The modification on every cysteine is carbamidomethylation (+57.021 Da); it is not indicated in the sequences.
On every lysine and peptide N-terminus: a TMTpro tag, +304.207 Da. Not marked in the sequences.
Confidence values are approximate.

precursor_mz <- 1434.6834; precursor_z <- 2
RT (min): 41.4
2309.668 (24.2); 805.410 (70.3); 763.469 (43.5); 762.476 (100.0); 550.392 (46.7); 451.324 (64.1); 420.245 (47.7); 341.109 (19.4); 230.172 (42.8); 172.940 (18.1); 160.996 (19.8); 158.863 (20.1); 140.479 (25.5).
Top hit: DQAGEYECSAENDVSFPDVK
Posterior probability: 90%
Next best: none close
Mods: only the fixed ones | Chemical formula: C110[13C]14H188N26[15N]4O45S | Theoretical neutral mass: 2867.3417 Da | Matched intensity: 61% | Cleavages seen: 5 of 19 | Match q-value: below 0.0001 | Source protein: Neuronal growth regulator 1 (Negr1, Q80Z24) | Residues: 190-209 | Neutral mass: 2867.352 Da
Fragment ions:
m/z 762.476: y4
m/z 805.410: b5
m/z 451.324: y1
m/z 420.245: b1
m/z 550.392: y2

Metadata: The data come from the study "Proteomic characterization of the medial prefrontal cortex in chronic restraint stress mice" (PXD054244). Organism(s): Mus musculus. Medial prefrontal cortex lysed in SDS buffer with protease inhibitors, reduced with DTT, alkylated with iodoacetamide, acetone precipitated, digested, TMT labelled; LC-MS/MS on Orbitrap Fusion Lumos. Sample conditions: material: medial prefrontal cortex. Proteolytic enzyme: trypsin. The measurements were made on Orbitrap Fusion Lumos.